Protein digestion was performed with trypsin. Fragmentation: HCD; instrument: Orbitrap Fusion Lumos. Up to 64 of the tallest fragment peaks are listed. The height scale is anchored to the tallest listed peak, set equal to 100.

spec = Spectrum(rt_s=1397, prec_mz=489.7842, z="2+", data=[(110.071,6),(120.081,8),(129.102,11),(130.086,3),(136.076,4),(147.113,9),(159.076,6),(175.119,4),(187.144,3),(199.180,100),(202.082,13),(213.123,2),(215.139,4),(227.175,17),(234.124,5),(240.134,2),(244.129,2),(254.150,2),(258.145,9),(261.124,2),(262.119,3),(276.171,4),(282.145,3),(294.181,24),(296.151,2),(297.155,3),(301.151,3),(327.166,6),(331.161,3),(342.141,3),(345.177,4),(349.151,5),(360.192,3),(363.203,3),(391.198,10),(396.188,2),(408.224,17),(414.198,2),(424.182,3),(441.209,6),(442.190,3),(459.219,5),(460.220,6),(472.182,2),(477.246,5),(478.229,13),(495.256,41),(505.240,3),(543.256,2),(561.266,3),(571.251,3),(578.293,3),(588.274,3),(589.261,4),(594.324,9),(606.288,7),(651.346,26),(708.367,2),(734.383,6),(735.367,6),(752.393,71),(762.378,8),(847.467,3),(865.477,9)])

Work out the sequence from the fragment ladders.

Neutral precursor mass: 977.554 Da, from m/z 489.7842 at charge 2+.

y series, read from the C-terminus, starting from water plus a proton (19.018):
y1 147.113: +128.095 = K
y2 294.181: +147.068 = F
y3 408.224: +114.043 = N
y4 495.256: +87.032 = S
y5 594.324: +99.068 = V
y6 651.346: +57.022 = G
y7 752.393: +101.047 = T
y8 865.477: +113.084 = L/I
The last y ion falls 113.08 short of MH+, which corresponds to L/I

Match = IITGVSNFK, mass (calc.) = 977.555 Da. The ladders do not distinguish L from I.

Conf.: high, 99%
What each peak is:
120.081 immonium F
129.102 y1-H2O+
130.086 y1-NH3+
147.113 y1+
159.076 int TG
187.144 int IT-CO
199.180 a2+
202.082 int SN
215.139 int IT
227.175 b2+
234.124 int NF-CO
240.134 int TGV-H2O
244.129 int GVS
258.145 int TGV
262.119 int NF
276.171 y2-H2O+
294.181 y2+
301.151 int VSN
345.177 int TGVS
349.151 int SNF
391.198 y3-NH3+
408.224 y3+
477.246 y4-H2O+
478.229 y4-NH3+
495.256 y4+
594.324 y5+
651.346 y6+
734.383 y7-H2O+
735.367 y7-NH3+
752.393 y7+
847.467 y8-H2O+
865.477 y8+